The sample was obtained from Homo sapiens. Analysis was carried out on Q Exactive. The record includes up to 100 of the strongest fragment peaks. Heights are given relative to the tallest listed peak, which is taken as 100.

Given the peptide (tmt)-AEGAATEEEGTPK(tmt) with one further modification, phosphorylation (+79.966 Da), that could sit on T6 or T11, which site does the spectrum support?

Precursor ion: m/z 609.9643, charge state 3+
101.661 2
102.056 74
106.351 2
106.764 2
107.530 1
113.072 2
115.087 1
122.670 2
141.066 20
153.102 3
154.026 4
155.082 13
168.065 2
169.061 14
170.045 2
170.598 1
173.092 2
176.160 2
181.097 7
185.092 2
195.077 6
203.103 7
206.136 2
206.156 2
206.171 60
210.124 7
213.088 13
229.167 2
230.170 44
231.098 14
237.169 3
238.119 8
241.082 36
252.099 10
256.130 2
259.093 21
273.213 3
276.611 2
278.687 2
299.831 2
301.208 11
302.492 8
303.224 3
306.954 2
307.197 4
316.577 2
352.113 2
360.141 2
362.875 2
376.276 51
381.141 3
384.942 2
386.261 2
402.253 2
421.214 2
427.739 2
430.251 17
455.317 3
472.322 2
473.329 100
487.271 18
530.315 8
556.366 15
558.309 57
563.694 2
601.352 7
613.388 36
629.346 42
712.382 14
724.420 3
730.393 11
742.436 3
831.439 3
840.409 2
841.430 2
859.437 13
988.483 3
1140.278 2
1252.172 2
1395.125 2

The observation of b6+ at 730.393, b7+ at 859.437 and b8+ at 988.483 is consistent with T11 and inconsistent with T6. The site is T11, and the peptide is written (tmt)-AEGAATEEEGT(ph)PK(tmt).

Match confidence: 99%
Ions assigned:
  102.056 imm E
  155.082 internal AT-H2O
  173.092 internal AT
  203.103 internal TE-CO
  213.088 internal TE-H2O
  230.170 cleaved tag
  231.098 internal TE
  237.169 y2++
  241.082 internal EE-H2O
  259.093 internal EE
  273.213 a1+
  278.687 y3-H3PO4++
  301.208 b1+
  307.197 y4-H3PO4++
  360.141 internal TEE
  376.276 y1+
  402.253 a2+
  430.251 b2+
  455.317 y2-H2O+
  473.329 y2+
  487.271 b3+
  530.315 a4+
  556.366 y3-H3PO4+
  558.309 b4+
  601.352 a5+
  613.388 y4-H3PO4+
  629.346 b5+
  712.382 b6-H2O+
  730.393 b6+
  742.436 y5-H3PO4+
  831.439 a7+
  840.409 y5+
  841.430 b7-H2O+
  859.437 b7+
  988.483 b8+